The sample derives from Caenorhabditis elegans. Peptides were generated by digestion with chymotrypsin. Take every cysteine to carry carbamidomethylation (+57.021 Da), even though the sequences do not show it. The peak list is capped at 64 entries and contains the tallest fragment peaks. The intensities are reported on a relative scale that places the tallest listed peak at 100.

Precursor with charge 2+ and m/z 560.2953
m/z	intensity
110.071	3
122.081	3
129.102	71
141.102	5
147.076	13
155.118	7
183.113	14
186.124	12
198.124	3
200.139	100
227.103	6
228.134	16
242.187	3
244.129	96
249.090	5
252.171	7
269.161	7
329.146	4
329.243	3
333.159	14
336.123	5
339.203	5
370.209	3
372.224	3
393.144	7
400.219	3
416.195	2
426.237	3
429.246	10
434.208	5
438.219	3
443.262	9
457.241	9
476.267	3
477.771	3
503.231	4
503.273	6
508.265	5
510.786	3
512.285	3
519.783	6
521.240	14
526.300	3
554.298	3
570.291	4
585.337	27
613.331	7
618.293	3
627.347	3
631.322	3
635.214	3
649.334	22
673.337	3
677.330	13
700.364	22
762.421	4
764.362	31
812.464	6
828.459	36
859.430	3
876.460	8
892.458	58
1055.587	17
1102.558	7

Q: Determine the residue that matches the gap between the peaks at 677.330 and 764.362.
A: For a gap of 87.032, the match is serine (S), with residue mass 87.032.

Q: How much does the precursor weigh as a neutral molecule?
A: Neutral mass: 1118.576 Da; formula: (m/z − 1.00728) × 2.

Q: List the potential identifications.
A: NIKSTM[Oxidation]GKPQ, 0.99

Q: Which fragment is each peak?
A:
200.139,a2
244.129,y2
892.458,y8
828.459,y8-64
764.362,y7
700.364,y7-64
228.134,b2
333.159,internal M[Oxidation]GK
677.330,y6
147.076,y1
186.124,internal GK
429.246,y4
443.262,b4
876.460,b8
393.144,internal STM[Oxidation]G
613.331,y6-64
503.273,y9^2+
812.464,b8-64
227.103,y2-17
336.123,internal STM[Oxidation]
249.090,internal TM[Oxidation]
434.208,internal TM[Oxidation]GK
339.203,b3-17
242.187,internal IK
627.347,b6-64
512.285,y5-64
526.300,b5-18
372.224,y3
426.237,b4-17
438.219,y8-17^2+
859.430,b8-17
673.337,b6-18

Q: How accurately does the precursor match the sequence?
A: The calculated value is m/z 560.2950, and the resulting error is +0.6 ppm.

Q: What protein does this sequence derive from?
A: Large ribosomal subunit protein uL1 (rpl-10a, Q9N4I4), residues 204 to 213 (other genes whose proteins hold it: 2).